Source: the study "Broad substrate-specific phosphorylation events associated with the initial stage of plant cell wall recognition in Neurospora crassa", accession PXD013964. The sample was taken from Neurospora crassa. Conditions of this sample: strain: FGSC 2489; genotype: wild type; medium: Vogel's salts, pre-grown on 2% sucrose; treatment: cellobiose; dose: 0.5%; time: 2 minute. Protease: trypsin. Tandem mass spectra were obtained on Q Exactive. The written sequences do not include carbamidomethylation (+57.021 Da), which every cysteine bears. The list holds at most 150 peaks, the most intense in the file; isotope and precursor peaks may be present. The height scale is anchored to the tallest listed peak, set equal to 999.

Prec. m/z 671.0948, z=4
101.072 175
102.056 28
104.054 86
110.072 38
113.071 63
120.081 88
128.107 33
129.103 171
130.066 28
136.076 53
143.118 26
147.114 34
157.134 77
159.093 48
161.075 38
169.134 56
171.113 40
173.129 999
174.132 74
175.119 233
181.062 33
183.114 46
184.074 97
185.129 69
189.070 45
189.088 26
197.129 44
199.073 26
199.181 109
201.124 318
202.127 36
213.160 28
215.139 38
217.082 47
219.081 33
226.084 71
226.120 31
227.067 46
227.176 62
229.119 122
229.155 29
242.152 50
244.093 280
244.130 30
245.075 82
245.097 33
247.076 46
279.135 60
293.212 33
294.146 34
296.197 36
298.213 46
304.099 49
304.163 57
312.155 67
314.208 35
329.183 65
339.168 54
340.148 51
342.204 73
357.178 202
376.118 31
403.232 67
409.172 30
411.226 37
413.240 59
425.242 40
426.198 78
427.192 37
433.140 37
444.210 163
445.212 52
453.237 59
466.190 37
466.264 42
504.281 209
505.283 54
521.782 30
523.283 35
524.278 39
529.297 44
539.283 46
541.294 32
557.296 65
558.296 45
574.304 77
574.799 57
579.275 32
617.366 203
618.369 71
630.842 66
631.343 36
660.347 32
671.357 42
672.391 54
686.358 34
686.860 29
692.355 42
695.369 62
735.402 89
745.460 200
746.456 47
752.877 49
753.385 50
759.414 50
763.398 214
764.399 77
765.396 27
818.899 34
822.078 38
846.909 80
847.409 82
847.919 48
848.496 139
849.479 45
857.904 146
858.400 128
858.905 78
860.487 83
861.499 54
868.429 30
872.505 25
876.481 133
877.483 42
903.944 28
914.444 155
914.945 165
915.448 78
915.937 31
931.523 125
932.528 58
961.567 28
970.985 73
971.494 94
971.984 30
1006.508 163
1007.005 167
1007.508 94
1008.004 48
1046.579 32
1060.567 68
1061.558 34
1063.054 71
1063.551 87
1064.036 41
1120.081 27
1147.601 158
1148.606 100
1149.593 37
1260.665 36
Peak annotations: -
Top hit: no confident match
Observed mass: 2680.350 Da